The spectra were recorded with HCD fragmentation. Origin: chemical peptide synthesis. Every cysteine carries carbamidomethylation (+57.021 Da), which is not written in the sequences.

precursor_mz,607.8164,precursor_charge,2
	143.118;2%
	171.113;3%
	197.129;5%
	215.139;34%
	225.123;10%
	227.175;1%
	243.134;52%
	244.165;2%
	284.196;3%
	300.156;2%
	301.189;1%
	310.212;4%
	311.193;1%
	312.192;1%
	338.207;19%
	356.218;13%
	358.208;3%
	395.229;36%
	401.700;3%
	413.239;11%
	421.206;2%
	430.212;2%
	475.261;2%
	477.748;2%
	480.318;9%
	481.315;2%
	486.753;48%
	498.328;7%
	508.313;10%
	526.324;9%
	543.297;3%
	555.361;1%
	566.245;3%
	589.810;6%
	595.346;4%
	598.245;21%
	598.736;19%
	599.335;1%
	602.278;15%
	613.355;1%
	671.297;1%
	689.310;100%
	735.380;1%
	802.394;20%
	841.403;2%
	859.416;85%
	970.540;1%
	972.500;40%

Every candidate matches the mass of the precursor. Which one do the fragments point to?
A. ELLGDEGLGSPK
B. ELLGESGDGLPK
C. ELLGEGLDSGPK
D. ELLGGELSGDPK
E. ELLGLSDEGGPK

Selected: E, ELLGLSDEGGPK.

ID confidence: firm, 99%
Peak annotations: int(LG-CO) = 143.118, int(LG) = 171.113, a(2) = 215.139, b(2)-H2O = 225.123, int(LL) = 227.175, b(2) = 243.134, y(2) = 244.165, int(LLG) = 284.196, y(3) = 301.189, b(3)-H2O = 338.207, b(3) = 356.218, y(4) = 358.208, b(4)-H2O = 395.229, y(8) 2+ = 401.700, b(4) = 413.239, y(9)-H2O 2+ = 421.206, y(9) 2+ = 430.212, y(10)-H2O 2+ = 477.748, y(10) 2+ = 486.753, a(5) = 498.328, b(5)-H2O = 508.313, b(5) = 526.324, y(11) 2+ = 543.297, b(6)-H2O = 595.346, y(6) = 602.278, b(6) = 613.355, y(7)-H2O = 671.297, y(7) = 689.310, y(8) = 802.394, y(9)-H2O = 841.403, y(9) = 859.416, y(10) = 972.500